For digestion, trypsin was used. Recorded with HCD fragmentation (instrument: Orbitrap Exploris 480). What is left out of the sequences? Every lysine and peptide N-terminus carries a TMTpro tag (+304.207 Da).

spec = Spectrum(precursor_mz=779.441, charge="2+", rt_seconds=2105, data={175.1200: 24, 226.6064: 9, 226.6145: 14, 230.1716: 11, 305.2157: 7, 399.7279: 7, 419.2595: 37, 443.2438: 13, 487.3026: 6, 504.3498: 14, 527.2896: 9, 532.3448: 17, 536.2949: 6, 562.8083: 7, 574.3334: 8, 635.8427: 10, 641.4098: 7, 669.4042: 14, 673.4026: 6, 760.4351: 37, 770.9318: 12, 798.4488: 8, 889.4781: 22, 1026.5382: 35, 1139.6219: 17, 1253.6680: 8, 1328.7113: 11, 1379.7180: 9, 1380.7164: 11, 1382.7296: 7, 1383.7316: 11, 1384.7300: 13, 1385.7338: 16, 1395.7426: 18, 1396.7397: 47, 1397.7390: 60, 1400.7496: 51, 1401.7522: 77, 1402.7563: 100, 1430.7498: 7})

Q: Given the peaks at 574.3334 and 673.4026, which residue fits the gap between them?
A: Delta = 99.0692; match: valine (V) (residue mass 99.0684).

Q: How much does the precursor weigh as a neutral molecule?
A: The expression (m/z − 1.00728) × 2 evaluates to 1556.867 Da.

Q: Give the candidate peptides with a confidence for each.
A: NIHESVSAQIR
Estimated confidence: 99%

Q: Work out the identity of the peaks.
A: 175.1200 -> y1, 487.3026 -> y4, 574.3334 -> y5, 673.4026 -> y6, 760.4351 -> y7, 889.4781 -> y8, 1026.5382 -> y9, 1139.6219 -> y10, 419.2595 -> b1, 532.3448 -> b2, 669.4042 -> b3, 798.4488 -> b4, 443.2438 -> b5^2+, 536.2949 -> b7^2+, 635.8427 -> b9^2+, 527.2896 -> b7-18^2+, 562.8083 -> b8-18^2+, 504.3498 -> a2, 641.4098 -> a3, 770.9318 -> parent-17^2+, 305.2157 -> intact tag

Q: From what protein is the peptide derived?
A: Calcium/calmodulin-dependent protein kinase type 1D (Camk1d, Q8BW96), residues 288 to 298.